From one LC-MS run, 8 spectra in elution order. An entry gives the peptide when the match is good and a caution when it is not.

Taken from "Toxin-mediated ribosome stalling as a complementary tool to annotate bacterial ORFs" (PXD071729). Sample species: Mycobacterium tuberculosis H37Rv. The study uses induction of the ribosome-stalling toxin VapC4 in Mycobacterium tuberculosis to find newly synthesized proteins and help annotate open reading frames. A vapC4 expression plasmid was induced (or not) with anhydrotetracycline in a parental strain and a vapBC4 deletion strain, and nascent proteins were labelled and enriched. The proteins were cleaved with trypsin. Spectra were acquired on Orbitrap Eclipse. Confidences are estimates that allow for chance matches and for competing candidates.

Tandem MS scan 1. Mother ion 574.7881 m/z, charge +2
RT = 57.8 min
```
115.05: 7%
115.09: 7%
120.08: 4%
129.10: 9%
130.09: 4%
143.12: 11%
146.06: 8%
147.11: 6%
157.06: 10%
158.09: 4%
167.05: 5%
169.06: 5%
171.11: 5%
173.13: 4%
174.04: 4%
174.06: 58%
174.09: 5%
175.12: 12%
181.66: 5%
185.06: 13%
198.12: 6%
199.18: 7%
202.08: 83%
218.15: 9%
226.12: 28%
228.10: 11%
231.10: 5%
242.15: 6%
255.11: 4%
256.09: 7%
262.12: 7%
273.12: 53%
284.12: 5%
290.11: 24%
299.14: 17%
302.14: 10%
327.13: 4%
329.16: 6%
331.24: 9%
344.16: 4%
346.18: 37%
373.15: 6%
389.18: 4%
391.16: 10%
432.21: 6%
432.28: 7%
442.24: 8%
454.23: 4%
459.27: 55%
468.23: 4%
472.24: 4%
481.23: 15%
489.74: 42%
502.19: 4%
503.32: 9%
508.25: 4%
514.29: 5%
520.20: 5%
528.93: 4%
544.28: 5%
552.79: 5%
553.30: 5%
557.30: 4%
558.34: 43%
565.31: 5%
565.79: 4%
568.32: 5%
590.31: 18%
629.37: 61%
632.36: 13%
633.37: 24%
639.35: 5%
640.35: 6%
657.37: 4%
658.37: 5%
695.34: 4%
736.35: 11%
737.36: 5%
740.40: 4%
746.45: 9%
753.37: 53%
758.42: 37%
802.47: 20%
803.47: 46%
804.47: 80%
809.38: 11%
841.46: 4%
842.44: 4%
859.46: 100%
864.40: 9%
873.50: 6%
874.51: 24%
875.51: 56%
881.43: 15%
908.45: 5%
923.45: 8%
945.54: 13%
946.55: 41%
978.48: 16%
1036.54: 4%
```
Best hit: AW[Dioxidation]TEAVIGNR
Match confidence: 0.90
Alternative assignments: nothing close
Peak assignments:
175.12 → y1
346.18 → y3
459.27 → y4
558.34 → y5
629.37 → y6
758.42 → y7
859.46 → y8
290.11 → b2
391.16 → b3
520.20 → b4
158.09 → y1-17
329.16 → y3-17
442.24 → y4-17
740.40 → y7-18
841.46 → y8-18
842.44 → y8-17
373.15 → b3-18
262.12 → a2
565.79 → parent-18^2
284.12 → internal TEA-18
302.14 → internal TEA

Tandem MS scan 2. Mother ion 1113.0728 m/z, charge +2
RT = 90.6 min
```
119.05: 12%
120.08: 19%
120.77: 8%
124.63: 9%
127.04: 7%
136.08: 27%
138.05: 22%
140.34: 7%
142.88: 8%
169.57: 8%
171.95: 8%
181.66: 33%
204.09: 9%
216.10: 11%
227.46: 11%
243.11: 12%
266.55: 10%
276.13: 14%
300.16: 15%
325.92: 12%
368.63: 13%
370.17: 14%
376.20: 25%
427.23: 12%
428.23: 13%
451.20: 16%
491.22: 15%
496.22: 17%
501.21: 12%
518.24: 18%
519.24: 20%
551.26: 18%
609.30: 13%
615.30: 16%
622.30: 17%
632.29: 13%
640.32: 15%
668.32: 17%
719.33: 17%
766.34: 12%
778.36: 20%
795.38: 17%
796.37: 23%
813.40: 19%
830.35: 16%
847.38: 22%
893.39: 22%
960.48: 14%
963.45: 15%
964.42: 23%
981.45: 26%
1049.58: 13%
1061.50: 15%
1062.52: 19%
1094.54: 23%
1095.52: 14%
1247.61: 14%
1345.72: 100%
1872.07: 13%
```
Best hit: SQTAAYGSLPAQGTVFVSVANR via the M+1 peak
Match confidence: 0.60
Alternative assignments: nothing close
Peak assignments:
1049.58 → y10
1345.72 → y13
216.10 → b2
766.34 → b8
370.17 → b4-18
120.08 → F immonium
136.08 → Y immonium

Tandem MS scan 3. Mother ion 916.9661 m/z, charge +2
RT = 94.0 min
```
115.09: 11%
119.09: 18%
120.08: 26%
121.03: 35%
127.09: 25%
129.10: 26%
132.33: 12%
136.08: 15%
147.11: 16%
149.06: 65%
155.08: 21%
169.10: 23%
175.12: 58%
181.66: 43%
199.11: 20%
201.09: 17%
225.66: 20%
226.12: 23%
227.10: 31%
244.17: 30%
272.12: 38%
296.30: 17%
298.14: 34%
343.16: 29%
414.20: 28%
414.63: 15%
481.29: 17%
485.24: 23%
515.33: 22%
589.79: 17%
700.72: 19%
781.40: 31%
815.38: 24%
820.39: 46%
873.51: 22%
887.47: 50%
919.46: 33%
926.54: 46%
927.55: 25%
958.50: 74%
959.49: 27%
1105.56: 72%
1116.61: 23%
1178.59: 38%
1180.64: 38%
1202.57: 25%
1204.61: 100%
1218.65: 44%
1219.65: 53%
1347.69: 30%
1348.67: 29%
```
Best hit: AEAAAAELFAEQDQLVR via the M+1 peak
Match confidence: 0.99
Alternative assignments: nothing close
Peak assignments:
175.12 → y1
515.33 → y4
887.47 → y7
958.50 → y8
1105.56 → y9
1218.65 → y10
1347.69 → y11
201.09 → b2
272.12 → b3
343.16 → b4
414.20 → b5
485.24 → b6
1202.57 → b12
120.08 → F immonium
1219.65 → y10+i

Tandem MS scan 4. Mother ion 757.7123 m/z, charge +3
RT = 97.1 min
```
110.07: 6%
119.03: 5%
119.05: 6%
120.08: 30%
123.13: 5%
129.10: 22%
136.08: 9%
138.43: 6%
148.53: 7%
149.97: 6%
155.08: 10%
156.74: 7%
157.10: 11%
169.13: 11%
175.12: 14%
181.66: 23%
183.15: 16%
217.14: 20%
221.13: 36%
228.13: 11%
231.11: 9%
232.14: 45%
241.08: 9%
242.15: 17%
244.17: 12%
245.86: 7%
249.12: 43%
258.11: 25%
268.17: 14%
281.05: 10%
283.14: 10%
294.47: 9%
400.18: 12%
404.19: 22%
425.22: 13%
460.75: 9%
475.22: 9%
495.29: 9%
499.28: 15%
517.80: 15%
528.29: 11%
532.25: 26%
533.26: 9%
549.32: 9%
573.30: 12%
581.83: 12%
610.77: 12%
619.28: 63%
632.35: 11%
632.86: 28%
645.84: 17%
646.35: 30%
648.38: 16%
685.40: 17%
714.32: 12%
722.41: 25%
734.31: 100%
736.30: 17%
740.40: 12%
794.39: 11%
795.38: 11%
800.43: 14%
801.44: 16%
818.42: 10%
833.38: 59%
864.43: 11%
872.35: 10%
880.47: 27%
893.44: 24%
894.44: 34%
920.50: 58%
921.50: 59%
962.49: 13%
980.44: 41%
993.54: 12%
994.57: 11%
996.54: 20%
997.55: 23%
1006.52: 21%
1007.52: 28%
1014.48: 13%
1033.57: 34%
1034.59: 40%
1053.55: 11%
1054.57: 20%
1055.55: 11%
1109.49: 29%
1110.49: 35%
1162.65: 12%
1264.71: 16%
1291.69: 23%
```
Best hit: GVALAHVSGQIQEFVDSGAGN[Deamidated]GR via the M+1 peak
Match confidence: 0.65
Alternative assignments: nothing close
Peak assignments:
175.12 → y1
232.14 → y2
404.19 → y4
475.22 → y5
532.25 → y6
619.28 → y7
734.31 → y8
833.38 → y9
980.44 → y10
1109.49 → y11
157.10 → b2
228.13 → b3
549.32 → b6
648.38 → b7
920.50 → b10
460.75 → b10^2
1033.57 → b11
645.84 → b13^2
962.49 → b20^2
610.77 → y12-17^2
129.10 → a2
110.07 → H immonium
120.08 → F immonium
921.50 → b10+i
1034.59 → b11+i
1110.49 → y11+i

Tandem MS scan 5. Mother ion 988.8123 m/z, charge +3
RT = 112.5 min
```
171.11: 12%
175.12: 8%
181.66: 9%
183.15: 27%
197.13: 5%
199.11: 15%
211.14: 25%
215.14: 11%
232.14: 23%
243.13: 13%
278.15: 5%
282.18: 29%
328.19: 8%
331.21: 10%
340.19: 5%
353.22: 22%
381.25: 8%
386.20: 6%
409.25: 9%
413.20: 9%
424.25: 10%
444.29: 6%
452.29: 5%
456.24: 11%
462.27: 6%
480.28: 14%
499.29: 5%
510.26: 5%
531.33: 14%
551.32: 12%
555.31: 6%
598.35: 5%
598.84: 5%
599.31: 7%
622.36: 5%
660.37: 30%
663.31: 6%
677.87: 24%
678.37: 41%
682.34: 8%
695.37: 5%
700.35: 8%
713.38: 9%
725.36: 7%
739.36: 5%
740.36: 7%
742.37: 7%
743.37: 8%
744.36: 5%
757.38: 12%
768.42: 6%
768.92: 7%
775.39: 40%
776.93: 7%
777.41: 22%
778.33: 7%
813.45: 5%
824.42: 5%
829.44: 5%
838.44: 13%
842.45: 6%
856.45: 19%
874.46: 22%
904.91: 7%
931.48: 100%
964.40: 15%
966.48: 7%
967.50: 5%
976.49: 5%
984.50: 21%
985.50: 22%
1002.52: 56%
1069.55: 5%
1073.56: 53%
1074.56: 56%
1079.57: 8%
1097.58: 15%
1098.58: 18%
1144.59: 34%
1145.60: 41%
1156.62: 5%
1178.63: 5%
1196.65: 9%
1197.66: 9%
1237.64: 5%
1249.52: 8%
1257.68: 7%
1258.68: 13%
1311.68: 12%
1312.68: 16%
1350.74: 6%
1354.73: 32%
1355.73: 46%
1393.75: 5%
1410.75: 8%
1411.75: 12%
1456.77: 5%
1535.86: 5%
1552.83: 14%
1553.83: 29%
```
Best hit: no peptide assigned

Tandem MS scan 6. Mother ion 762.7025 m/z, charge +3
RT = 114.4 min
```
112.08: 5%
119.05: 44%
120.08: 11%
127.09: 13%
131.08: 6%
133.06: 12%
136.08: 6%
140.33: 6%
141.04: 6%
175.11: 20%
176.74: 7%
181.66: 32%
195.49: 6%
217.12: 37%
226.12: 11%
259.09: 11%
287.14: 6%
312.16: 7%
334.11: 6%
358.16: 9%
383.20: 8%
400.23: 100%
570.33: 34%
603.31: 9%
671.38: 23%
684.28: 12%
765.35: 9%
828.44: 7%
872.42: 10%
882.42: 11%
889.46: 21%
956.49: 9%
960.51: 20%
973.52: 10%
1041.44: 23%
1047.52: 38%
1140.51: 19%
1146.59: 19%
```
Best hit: EEVGPDDIADVVSAW[Dioxidation]TGIPAGR
Match confidence: 0.40
Alternative assignments: nothing close
Peak assignments:
400.23 → y4
570.33 → y6
671.38 → y7
889.46 → y8
960.51 → y9
1047.52 → y10
1146.59 → y11
259.09 → b2
358.16 → b3
1041.44 → b10
1140.51 → b11
383.20 → y4-17
872.42 → y8-17
226.12 → internal PAG

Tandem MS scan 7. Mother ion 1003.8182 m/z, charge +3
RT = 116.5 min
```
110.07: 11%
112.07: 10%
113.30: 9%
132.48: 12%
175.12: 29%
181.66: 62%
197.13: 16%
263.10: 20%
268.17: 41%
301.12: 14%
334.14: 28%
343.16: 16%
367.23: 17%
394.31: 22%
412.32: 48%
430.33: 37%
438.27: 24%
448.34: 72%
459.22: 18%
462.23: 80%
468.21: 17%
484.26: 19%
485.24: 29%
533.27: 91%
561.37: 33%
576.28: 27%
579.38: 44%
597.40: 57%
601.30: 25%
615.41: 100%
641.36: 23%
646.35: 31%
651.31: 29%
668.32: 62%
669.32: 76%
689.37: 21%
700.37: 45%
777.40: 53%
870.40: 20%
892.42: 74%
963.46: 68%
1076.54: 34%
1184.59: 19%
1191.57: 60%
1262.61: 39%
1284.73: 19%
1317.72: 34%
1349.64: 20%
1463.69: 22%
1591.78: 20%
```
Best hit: FDAPVAVAADNLIM[Oxidation]TGGSADLADMIAGTER via the M+1 peak
Match confidence: 0.99
Alternative assignments: nothing close
Peak assignments:
175.12 → y1
462.23 → y4
533.27 → y5
646.35 → y6
777.40 → y7
892.42 → y8
963.46 → y9
1076.54 → y10
1191.57 → y11
1262.61 → y12
1349.64 → y13
1463.69 → y15
263.10 → b2
334.14 → b3
601.30 → b6
700.37 → b7
1184.59 → b12
197.13 → internal PV
268.17 → internal APV
343.16 → internal DNL
367.23 → internal PVAV
438.27 → internal PVAVA

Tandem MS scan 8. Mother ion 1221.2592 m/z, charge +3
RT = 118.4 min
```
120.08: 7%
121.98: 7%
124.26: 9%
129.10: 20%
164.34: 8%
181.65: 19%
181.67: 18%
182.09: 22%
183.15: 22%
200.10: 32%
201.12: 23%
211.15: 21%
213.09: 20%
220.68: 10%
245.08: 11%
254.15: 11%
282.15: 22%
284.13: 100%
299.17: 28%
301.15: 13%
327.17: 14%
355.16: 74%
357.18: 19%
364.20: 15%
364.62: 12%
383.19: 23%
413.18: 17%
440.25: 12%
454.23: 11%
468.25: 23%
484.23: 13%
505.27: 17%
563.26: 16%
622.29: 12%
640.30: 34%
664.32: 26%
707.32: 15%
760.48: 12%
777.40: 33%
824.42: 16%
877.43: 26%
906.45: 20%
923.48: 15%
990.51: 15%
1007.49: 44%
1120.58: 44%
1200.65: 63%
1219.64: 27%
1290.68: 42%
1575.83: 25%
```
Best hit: DEKPEWATFDEDLPDALEGTSIPLLGLSDASEAK via the M+2 peak
Match confidence: 0.60
Alternative assignments: nothing close
Peak assignments:
505.27 → y5
707.32 → y7
877.43 → y9
990.51 → y10
1200.65 → y12
245.08 → b2
129.10 → y1-18
201.12 → y2-17
355.16 → b3-18
284.13 → internal PDA
413.18 → internal PEW
120.08 → F immonium